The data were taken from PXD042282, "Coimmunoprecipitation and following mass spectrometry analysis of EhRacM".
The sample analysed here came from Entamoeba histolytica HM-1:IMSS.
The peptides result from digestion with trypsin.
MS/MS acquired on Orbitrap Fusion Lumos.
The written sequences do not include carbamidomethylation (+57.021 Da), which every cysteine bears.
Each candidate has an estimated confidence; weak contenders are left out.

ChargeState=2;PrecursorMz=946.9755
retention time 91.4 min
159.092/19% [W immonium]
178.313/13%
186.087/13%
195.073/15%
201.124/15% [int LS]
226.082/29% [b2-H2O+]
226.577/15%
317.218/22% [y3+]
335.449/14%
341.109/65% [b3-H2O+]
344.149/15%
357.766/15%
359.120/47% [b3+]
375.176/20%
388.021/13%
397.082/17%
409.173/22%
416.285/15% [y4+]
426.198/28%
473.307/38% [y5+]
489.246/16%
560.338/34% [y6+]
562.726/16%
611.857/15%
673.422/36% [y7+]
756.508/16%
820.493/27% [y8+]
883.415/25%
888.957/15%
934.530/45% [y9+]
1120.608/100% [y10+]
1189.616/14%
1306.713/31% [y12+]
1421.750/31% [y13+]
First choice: ENDIDSVWNFLSGVGLK
Confidence: confident, 99%
Modified residues: none; Elemental formula: C85H129N21O28; Calculated mass: 1891.9316 Da; Precursor mass error: +2.6 ppm; Explained intensity: 63%; Backbone bonds with an ion: 11 of 16; Precursor neutral mass: 1891.936 Da